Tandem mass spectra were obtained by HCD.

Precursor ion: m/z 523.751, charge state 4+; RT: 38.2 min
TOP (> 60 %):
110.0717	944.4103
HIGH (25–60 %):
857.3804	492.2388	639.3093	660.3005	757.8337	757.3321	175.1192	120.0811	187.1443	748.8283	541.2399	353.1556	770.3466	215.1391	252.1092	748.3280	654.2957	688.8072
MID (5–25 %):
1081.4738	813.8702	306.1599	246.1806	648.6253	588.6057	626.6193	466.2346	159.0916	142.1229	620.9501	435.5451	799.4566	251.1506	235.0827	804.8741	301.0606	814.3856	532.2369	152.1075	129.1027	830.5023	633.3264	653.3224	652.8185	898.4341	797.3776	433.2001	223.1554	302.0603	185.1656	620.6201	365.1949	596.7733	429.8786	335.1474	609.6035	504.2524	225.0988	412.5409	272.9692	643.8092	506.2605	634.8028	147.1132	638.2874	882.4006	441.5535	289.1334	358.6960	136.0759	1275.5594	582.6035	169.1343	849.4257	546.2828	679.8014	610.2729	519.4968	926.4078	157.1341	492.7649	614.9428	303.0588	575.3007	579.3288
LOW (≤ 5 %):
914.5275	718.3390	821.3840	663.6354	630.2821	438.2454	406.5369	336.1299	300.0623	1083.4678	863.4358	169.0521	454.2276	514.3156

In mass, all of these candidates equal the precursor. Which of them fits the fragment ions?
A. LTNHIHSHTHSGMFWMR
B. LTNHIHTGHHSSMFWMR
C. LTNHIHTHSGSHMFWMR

B; LTNHIHTGHHSSMFWMR. Matched b and y fragment ions: 17 for A, 25 for B and 19 for C.

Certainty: high, 99%
Fragment assignments: 110.0717 immonium H, 944.4103 y7, 857.3804 y6, 492.2388 y3, 639.3093 y4, 660.3005 y16+++, 757.8337 y12++ isotope, 757.3321 y12++, 175.1192 y1, 120.0811 immonium F, 187.1443 a2, 748.8283 y12-NH3++, 541.2399 y8++, 353.1556 internal-TNH, 770.3466 y5, 215.1391 b2, 252.1092 internal-NH, 748.3280 y12-H2O++, 688.8072 y11++, 1081.4738 y8, 813.8702 y13++, 306.1599 y2, 588.6057 y14+++, 626.6193 y15+++, 466.2346 b4, 159.0916 immonium W, 251.1506 internal-HI, 804.8741 y13-H2O++, 532.2369 y8-H2O++, 653.3224 b12-H2O++ isotope, 652.8185 b12-H2O++, 223.1554 internal-HI-CO, 365.1949 internal-NHI, 335.1474 internal-TNH-H2O, 225.0988 internal-HS, 412.5409 b11+++, 506.2605 b9++, 638.2874 y10++, 882.4006 y14++, 441.5535 b12+++, 289.1334 y2-NH3, 358.6960 b6++, 1275.5594 y10, 679.8014 y11-H2O++, 519.4968 precursor-NH3++++, 926.4078 y7-H2O, 579.3288 b5, 718.3390 b13-H2O++, 438.2454 a4